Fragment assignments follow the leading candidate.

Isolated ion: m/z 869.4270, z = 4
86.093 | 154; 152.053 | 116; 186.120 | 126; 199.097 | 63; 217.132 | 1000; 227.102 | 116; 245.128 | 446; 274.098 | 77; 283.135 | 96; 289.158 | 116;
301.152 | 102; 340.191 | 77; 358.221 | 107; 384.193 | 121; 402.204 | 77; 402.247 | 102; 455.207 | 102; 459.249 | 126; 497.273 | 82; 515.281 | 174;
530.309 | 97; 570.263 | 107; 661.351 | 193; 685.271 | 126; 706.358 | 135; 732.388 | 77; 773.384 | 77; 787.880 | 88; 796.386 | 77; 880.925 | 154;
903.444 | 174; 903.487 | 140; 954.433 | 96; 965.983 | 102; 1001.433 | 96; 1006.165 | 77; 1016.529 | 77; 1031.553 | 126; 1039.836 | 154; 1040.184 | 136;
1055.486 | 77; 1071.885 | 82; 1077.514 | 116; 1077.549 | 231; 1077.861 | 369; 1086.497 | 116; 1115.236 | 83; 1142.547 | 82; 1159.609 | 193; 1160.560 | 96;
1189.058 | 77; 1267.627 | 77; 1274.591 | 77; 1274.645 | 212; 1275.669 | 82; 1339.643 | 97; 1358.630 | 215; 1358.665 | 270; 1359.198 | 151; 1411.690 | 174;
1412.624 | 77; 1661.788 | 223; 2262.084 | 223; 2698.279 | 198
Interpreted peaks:
  289.158 y2
  402.247 y3
  530.309 y4
  661.351 y5
  732.388 y6
  903.444 y8
  1274.591 y11
  787.880 y13++
  1661.788 y14
  880.925 y15++
  965.983 y17++
  1189.058 y21++
  1358.630 y24++
  1039.836 y28+++
  1077.514 y29+++
  245.128 b2
  358.221 b3
  1142.547 y10-NH3
  2698.279 y24-H2O
  301.152 int(DGK)
  340.191 int(PEI)
  402.204 int(TDGK)
  685.271 int(PEIDDD)
Proposed peptides:
- MILTDGKPEIDDDTGLVSYHDQQGNAMQINR [fairly confident, 90%]
Precursor mass error: +17.2 ppm
Observed mass: 3473.679 Da

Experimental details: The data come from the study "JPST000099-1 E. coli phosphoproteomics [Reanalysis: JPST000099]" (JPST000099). Organism of origin: Escherichia coli. The peptides result from digestion with trypsin. Instrument used: TripleTOF 5600.